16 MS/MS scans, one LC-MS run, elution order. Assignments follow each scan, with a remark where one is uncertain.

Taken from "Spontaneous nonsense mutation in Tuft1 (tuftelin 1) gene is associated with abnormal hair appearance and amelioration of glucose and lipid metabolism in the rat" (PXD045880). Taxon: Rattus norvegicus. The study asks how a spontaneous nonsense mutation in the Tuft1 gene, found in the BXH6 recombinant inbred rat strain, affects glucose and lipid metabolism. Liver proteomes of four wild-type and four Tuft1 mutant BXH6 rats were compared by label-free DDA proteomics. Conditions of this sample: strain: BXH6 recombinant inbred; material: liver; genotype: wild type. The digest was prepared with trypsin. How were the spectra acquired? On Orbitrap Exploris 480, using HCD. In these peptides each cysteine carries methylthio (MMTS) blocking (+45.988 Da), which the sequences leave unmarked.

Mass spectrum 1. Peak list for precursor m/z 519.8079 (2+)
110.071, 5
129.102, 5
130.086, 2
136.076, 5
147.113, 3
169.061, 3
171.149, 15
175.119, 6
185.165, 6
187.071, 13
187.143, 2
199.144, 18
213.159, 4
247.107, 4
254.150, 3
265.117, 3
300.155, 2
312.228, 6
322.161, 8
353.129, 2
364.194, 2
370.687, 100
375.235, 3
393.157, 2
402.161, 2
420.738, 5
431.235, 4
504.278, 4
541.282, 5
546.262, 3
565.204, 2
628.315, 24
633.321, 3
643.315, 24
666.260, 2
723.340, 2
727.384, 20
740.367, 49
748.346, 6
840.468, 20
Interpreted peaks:
y1 175.12
y5 541.28
y6 628.32
y7 727.38
y7^2 364.19
y8 840.47
y8^2 420.74
b2 199.14
b3 312.23
a2 171.15
H immonium 110.07
Suggested sequence: VVIVSSAAHR (99%)
PTMs: none
Chemical formula: C45H79N15O13
Theoretical neutral mass: 1037.5982 Da
Error: +3.0 ppm
Cleavages seen: 5 of 9
Likely co-fragmented peptide: EGIPPDQQR/2 at m/z 520.26, with b2 187.07, b3 300.16, y3 431.24, y4 546.26, y5 643.32, y6 740.37

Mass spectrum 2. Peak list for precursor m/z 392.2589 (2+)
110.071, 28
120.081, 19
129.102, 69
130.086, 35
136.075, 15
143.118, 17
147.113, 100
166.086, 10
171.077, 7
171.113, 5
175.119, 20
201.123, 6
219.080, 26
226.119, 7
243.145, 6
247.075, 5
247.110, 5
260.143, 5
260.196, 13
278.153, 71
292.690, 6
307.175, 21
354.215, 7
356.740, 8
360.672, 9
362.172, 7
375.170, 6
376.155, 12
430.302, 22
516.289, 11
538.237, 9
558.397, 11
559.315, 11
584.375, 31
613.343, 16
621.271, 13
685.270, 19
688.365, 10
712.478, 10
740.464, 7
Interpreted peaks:
y1 147.11
y2 260.20
y4 430.30
b3 354.22
y1-18 129.10
y1-17 130.09
Suggested sequence: KQPAVLK (40%); else AKLPNLK (10%)
More than one sequence is compatible with the scan.

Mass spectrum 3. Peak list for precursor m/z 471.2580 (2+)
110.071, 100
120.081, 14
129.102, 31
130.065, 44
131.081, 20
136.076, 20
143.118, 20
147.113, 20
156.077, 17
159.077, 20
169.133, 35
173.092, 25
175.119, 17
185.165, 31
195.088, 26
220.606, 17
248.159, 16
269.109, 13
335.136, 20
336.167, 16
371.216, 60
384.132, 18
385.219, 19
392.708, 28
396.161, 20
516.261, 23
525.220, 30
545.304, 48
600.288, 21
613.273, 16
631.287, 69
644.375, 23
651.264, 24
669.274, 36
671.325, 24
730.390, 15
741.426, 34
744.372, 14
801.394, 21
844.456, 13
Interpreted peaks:
y1 175.12
y4 545.30
y5 644.38
y6 741.43
y6^2 371.22
a2 173.09
Suggested sequence: EAPVQELR (98%)
PTMs: none
Chemical formula: C40H68N12O14
Theoretical neutral mass: 940.4978 Da
Error: +3.9 ppm
Cleavages seen: 4 of 7

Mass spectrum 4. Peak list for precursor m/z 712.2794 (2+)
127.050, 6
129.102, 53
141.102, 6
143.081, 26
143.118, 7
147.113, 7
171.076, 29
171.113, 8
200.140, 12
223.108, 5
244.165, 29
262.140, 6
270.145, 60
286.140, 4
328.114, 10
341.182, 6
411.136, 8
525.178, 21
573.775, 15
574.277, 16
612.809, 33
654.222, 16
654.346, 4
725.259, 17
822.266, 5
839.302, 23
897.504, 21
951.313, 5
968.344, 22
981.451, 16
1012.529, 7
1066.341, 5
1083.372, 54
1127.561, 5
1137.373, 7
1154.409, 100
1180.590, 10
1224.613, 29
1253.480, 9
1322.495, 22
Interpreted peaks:
y1 147.11
y3 411.14
y4 525.18
y1-18 129.10
Suggested sequence: KMDVYICNDCK (80%); else KMDVYICNCDK (10%)
The order of two neighbouring residues is in doubt.
Likely co-fragmented peptide: AKPDDPSLLQDPK/2 at m/z 712.38, with b2 200.14, y2 244.17, y8 897.50, y9 1012.53, y10 1127.56, b11 1180.59, y11 1224.61

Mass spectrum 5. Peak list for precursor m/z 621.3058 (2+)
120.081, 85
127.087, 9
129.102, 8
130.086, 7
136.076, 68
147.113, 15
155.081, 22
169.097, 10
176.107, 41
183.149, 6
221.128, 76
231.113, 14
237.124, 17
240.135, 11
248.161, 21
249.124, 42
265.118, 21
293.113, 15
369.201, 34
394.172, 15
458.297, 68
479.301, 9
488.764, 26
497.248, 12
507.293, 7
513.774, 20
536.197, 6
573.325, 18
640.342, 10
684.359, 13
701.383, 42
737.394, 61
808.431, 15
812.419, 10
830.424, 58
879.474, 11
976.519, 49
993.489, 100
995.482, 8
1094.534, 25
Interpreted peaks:
y1 147.11
y2 248.16
y4 458.30
y5 573.33
y6 701.38
y7 830.42
y8 993.49
y8^2 497.25
y9 1094.53
b2 249.12
y1-18 129.10
y1-17 130.09
y6-17 684.36
y7-18 812.42
b2-18 231.11
b3-18 394.17
a2 221.13
int TY-28 237.12
int TY 265.12
int YE 293.11
int YEQD 536.20
F immonium 120.08
Y immonium 136.08
Suggested sequence: FTYEQDPITK (99%)
PTMs: none
Chemical formula: C57H84N12O19
Theoretical neutral mass: 1240.5976 Da
Error: -0.4 ppm
Cleavages seen: 8 of 9

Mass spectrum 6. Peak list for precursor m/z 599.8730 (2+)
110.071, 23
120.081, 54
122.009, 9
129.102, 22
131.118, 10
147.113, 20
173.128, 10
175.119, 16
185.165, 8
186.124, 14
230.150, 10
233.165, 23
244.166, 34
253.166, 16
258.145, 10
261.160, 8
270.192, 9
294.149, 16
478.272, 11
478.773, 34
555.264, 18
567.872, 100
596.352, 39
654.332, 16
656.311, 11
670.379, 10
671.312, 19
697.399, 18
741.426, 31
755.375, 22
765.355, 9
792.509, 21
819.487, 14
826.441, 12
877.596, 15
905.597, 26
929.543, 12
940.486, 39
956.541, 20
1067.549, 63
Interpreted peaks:
y1 147.11
y2 294.15
y9 929.54
b2 270.19
b8 792.51
b9 905.60
y1-18 129.10
y2-64 230.15
b2-17 253.17
a9 877.60
parent-64^2 567.87
Suggested sequence: LRPALLAGIM(+15.99)K (90%)
PTMs: oxidation on M10
Chemical formula: C54H99N15O13S
Theoretical neutral mass: 1197.7267 Da
Error: +3.9 ppm
Cleavages seen: 4 of 10
Likely co-fragmented peptide: IFNETPINPR/2 at m/z 600.82, with y1 175.12, b2 261.16, y5 596.35, y6 697.40, y7 826.44, y8 940.49

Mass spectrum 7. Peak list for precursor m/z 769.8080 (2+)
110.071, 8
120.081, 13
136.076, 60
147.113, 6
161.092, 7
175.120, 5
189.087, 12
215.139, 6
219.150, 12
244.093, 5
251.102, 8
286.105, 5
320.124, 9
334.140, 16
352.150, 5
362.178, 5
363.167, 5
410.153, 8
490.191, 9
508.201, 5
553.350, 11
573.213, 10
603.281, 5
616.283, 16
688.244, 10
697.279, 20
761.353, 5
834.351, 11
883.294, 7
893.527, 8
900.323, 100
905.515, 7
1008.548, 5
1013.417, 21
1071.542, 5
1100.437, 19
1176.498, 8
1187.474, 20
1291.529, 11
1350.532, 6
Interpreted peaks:
y1 147.11
y3 410.15
y4 573.21
y5 688.24
y7 900.32
y8 1013.42
y9 1100.44
y10 1187.47
y11 1350.53
b2 189.09
b3 352.15
y7-17 883.29
b3-18 334.14
b5-18 508.20
a2 161.09
int YS 251.10
Y immonium 136.08
Suggested sequence: STYSSLPDDYNCK (99%)
PTMs: only the fixed ones
Chemical formula: C64H95N15O25S2
Theoretical neutral mass: 1537.6065 Da
Error: -3.3 ppm
Cleavages seen: 9 of 12

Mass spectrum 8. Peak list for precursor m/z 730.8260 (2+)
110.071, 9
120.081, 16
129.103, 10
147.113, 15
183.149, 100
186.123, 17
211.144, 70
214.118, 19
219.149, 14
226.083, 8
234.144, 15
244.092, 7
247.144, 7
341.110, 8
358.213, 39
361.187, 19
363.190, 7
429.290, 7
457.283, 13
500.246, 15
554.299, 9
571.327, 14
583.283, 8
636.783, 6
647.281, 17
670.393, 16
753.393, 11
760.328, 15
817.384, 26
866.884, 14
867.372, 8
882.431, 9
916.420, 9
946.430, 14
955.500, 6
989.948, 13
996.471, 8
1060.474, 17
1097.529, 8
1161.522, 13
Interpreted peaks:
y1 147.11
y8 955.50
b2 244.09
y1-18 129.10
b2-18 226.08
b3-18 341.11
Suggested sequence: ENDM(+15.99)SNYSLLMK (85%)
PTMs: oxidation on M4
Chemical formula: C60H97N15O23S2
Theoretical neutral mass: 1459.6323 Da
Error: +3.5 ppm
Cleavages seen: 3 of 11

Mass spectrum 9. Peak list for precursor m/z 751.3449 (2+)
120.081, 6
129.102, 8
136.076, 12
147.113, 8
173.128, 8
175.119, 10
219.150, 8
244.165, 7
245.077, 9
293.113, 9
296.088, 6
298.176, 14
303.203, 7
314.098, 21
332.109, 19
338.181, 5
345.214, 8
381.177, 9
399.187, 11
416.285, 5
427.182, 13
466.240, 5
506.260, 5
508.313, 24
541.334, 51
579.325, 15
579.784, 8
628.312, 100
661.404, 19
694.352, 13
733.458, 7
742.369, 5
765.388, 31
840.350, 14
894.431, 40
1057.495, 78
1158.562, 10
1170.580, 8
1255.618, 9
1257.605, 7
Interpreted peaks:
y1 175.12
y2 338.18
y3 466.24
y4 579.33
y5 694.35
y6 765.39
y7 894.43
y8 1057.50
y9 1170.58
y10 1257.61
b2 245.08
b3 332.11
b3-18 314.10
b4-18 427.18
int YE 293.11
Y immonium 136.08
Suggested sequence: EDSIYEADLQYR (99%)
PTMs: none
Chemical formula: C65H96N16O25
Theoretical neutral mass: 1500.6733 Da
Error: +1.3 ppm
Cleavages seen: 10 of 11

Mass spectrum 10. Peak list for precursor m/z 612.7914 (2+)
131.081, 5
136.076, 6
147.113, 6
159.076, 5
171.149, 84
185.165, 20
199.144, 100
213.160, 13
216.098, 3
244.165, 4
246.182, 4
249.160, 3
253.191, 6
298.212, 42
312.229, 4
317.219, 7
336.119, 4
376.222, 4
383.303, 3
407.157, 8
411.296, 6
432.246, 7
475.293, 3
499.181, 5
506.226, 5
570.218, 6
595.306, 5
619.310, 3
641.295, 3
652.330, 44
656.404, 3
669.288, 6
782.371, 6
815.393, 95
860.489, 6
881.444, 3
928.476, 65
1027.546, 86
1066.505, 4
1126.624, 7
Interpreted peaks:
y1 147.11
y2 244.17
y6 656.40
y8 860.49
y10 1066.51
b2 159.08
b3 216.10
a2 131.08
Suggested sequence: SAGCGFTTPLPK (90%)
PTMs: only the fixed ones
Chemical formula: C53H85N13O16S2
Theoretical neutral mass: 1223.5679 Da
Error: +0.3 ppm
Cleavages seen: 6 of 11
Likely co-fragmented peptide: VVVLYGYDAVK/2 at m/z 613.35, with b2 199.14, y2 246.18, b3 298.21, y3 317.22, b4 411.30, y4 432.25, y5 595.31, y6 652.33, y7 815.39, y8 928.48, y9 1027.55

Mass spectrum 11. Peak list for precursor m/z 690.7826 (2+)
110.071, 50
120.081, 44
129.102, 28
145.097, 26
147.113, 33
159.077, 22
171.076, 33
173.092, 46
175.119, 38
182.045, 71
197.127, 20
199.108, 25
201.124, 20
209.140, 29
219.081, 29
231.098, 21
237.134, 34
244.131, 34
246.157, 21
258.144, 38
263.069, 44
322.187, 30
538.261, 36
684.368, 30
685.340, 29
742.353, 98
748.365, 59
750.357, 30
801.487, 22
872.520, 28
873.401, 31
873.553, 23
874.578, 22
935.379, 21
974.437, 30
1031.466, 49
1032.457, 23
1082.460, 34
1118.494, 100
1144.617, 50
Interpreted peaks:
y1 175.12
y2 322.19
y4 538.26
y5 685.34
y6 742.35
y7 873.40
y8 974.44
y9 1031.47
y10 1118.49
b2 263.07
F immonium 120.08
Suggested sequence: DM(+15.99)SGTMGFSEFR (99%)
PTMs: oxidation on M2
Chemical formula: C57H85N15O21S2
Theoretical neutral mass: 1379.5486 Da
Error: +1.5 ppm
Cleavages seen: 9 of 11

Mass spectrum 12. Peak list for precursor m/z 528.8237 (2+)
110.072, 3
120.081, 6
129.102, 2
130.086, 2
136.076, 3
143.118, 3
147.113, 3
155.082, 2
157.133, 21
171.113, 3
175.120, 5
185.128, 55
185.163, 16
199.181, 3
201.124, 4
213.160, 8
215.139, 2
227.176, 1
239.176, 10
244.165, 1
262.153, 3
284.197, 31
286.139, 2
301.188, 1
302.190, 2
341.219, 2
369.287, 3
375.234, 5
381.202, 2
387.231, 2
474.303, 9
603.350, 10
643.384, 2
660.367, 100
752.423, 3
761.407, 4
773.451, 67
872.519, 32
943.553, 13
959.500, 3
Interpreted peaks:
y1 175.12
y2 262.15
y3 375.23
y4 474.30
y5 603.35
y6 660.37
y7 773.45
y7^2 387.23
y8 872.52
y9 943.55
b2 185.13
b3 284.20
a2 157.13
int AV-28 143.12
int AV 171.11
int VI-28 185.16
int LS 201.12
int VI 213.16
int GEV 286.14
int AVIG 341.22
Suggested sequence: LAVIGEVLSR (99%)
PTMs: none
Chemical formula: C47H85N13O14
Theoretical neutral mass: 1055.6339 Da
Error: -1.0 ppm
Cleavages seen: 9 of 9

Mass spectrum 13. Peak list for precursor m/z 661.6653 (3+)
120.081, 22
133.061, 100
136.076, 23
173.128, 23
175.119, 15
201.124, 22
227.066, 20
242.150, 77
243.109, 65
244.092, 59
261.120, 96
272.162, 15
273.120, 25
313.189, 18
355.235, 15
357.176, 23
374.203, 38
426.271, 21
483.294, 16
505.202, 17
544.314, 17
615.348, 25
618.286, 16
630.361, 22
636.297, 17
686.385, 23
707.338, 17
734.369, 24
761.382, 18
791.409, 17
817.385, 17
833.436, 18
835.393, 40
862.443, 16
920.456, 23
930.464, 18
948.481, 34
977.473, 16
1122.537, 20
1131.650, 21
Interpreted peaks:
y1 175.12
y6 734.37
y7 833.44
Suggested sequence: CHAPLAQAQALVTSELER (60%)

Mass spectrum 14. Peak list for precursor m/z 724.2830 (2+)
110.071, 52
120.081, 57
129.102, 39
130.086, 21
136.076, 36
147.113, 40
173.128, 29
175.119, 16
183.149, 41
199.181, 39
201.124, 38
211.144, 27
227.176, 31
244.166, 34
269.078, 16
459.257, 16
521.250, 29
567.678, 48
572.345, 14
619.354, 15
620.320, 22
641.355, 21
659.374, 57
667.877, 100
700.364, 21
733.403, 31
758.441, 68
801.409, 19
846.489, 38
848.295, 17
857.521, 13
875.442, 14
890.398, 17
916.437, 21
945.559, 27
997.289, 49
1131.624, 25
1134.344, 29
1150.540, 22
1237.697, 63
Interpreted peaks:
y1 147.11
y7 848.30
y8 997.29
y9 1134.34
y9^2 567.68
b2 201.12
y1-18 129.10
y1-17 130.09
a2 173.13
H immonium 110.07
F immonium 120.08
Suggested sequence: SLLHCFQCCGAK (90%)
PTMs: only the fixed ones
Chemical formula: C58H94N16O15S6
Theoretical neutral mass: 1446.5409 Da
Error: +7.3 ppm
Cleavages seen: 5 of 11

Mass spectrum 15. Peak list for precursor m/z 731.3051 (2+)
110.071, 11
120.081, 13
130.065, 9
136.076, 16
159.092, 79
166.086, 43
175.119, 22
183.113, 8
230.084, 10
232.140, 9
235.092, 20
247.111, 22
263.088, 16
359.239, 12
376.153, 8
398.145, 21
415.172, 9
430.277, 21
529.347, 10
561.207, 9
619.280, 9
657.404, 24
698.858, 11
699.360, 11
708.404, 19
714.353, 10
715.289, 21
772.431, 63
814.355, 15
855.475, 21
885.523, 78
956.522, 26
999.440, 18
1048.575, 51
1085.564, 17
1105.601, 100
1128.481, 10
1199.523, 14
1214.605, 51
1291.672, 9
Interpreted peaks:
y1 175.12
y5 715.29
y6 814.36
y8 999.44
y9 1128.48
y10 1199.52
b2 263.09
a2 235.09
Y immonium 136.08
Suggested sequence: CLAENAVYLCDR (99%)
PTMs: only the fixed ones
Chemical formula: C59H96N16O19S4
Theoretical neutral mass: 1460.5920 Da
Error: +2.5 ppm
Cleavages seen: 6 of 11
Likely co-fragmented peptide: GNWGYLDQVAALR/2 at m/z 731.88, with y3 359.24, b4 415.17, y4 430.28, y5 529.35, y6 657.40, y7 772.43, y9 1048.58, y10 1105.60, y11 1291.67

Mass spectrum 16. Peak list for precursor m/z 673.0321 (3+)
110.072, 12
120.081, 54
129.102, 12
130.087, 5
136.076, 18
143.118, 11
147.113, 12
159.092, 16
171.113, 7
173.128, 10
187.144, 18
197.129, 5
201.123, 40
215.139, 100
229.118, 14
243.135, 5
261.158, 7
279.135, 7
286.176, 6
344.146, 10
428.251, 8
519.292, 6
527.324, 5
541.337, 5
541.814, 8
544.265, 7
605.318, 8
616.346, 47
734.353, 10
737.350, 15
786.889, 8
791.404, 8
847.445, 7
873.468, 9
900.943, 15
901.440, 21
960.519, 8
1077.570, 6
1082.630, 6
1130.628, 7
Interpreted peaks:
y1 147.11
y4 519.29
y5 616.35
y10 1077.57
b2 229.12
b3 344.15
b5 544.27
y1-18 129.10
y1-17 130.09
a2 201.12
F immonium 120.08
Suggested sequence: DIDLSPVTVGFGSIPPQFK (90%)
PTMs: none
Chemical formula: C94H145N21O28
Theoretical neutral mass: 2016.0568 Da
Error: +8.8 ppm
Cleavages seen: 7 of 18